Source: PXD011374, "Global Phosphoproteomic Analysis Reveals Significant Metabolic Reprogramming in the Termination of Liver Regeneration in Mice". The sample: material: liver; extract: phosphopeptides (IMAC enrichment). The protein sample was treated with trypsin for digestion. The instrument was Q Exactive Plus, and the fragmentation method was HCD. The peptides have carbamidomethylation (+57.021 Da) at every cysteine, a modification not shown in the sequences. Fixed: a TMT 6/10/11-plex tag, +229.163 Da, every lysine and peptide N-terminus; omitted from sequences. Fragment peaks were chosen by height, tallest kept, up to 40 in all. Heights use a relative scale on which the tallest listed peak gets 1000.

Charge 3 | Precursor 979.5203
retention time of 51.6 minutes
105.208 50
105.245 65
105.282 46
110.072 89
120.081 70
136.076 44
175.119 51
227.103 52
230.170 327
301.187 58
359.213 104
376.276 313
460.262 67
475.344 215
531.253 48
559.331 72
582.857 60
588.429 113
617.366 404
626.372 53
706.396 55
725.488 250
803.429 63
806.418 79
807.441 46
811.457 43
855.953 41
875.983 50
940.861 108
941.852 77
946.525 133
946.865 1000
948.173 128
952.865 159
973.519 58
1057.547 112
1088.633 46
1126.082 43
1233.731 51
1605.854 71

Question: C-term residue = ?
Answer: K = lysine.

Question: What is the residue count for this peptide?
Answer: Residue count: 18.

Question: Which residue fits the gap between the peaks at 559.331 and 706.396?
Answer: Difference 147.065, in line with phenylalanine (F) (residue mass 147.068).

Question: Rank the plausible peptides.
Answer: ETVFTKS[Phospho]PYQEFTDHLVK, probability 0.99

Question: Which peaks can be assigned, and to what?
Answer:
946.865: prec-H3PO4+++
617.366: b7-H3PO4++
230.170: whole tag
376.276: y1+
725.488: y4+
475.344: y2+
588.429: y3+
1057.547: b14-H3PO4++
359.213: b1+
110.072: Imm-H
559.331: b3+
1605.854: y11+
120.081: Imm-F
460.262: b2+
803.429: y11++
582.857: b6++
973.519: prec-H2O+++
706.396: b4+
1233.731: b7-H3PO4+
875.983: b11-H3PO4++
807.441: b5+
1088.633: y7+
136.076: Imm-Y
811.457: b10-H3PO4++
1126.082: b15-H3PO4++